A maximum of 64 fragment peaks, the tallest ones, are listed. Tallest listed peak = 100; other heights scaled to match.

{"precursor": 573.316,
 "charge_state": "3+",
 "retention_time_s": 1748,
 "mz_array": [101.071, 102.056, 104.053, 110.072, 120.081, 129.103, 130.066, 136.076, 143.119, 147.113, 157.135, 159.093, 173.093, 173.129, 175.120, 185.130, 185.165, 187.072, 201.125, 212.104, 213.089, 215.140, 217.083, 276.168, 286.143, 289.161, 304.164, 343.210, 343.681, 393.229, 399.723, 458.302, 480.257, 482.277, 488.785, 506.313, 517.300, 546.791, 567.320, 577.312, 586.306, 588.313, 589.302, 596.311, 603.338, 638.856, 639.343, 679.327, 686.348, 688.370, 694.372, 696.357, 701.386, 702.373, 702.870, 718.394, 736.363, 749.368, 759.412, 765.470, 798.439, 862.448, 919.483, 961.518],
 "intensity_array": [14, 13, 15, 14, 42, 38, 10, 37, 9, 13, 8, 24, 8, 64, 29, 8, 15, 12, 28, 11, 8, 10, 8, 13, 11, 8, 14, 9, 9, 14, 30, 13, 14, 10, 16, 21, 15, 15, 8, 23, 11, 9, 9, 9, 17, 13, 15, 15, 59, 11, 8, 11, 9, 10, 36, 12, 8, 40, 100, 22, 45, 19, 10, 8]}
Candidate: TVLNVTRDELPSAFR 99%
Mods: none | Calculated monoisotopic mass: 1716.9159 Da | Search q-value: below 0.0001 | Protein's organism: Nitratidesulfovibrio vulgaris | Observed mass: 1716.926 Da | Residues whose order the peaks leave open: T1-V2, N4-V5, T6-L10, A13-F14
Peaks accounted for:
imm. E: 102.056
imm. F: 120.081
a2: 173.129
y1: 175.120
b2: 201.125
y5²⁺: 289.161
y3: 393.229
y4: 480.257
y5: 577.312
y10²⁺: 596.311
y12²⁺: 702.870
y13²⁺: 759.412

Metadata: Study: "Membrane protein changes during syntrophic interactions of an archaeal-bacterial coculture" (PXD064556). Species listed for the study: Nitratidesulfovibrio vulgaris str. Hildenborough and Methanococcus maripaludis S2. The protease here was trypsin. MS2 spectra: HCD, acquired on Orbitrap Exploris 480.